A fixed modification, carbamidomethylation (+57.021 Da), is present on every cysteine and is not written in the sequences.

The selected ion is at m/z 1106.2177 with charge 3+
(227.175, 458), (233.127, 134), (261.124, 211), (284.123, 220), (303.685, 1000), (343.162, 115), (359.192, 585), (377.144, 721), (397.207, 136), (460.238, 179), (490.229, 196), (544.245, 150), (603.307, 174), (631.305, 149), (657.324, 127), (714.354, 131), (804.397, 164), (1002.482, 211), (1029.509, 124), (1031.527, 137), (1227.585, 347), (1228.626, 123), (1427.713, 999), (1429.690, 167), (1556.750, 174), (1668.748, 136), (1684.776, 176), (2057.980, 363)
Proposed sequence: ILFNDIM[Oxidation]PADLPYLQEPNNANLTDKTPDK, probability 90%
PTMs: oxidation on M7
Precursor mass error: -0.6 ppm
Explained intensity: 69%
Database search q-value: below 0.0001
Source protein: DNA-directed RNA polymerase subunit beta' (rpoC, Q8DS47)
Location: 566-594
Residues the ladder does not order: F3-D5, I6-A9, D10-L11, P12-Q15, P17-L22, T23-K25, P27-K29
Fragment assignments:
mz,ion
227.175,b2
261.124,internal-IM[Oxidation]
284.123,internal-PAD
343.162,internal-NDI
359.192,y3
377.144,internal-FND
397.207,internal-PADL
460.238,y4
490.229,internal-LFND
603.307,b5
631.305,internal-PYLQE
657.324,y12-17^2
714.354,y13^2
804.397,y7
1029.509,y18^2
1031.527,b9
1427.713,y13
1556.750,y14
2057.980,y18

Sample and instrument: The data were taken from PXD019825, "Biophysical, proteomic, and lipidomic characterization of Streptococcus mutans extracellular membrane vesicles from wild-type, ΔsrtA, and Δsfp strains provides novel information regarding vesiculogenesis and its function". Source organism: Streptococcus mutans serotype C. Protein cleavage by trypsin. MS/MS acquired on Q Exactive HF.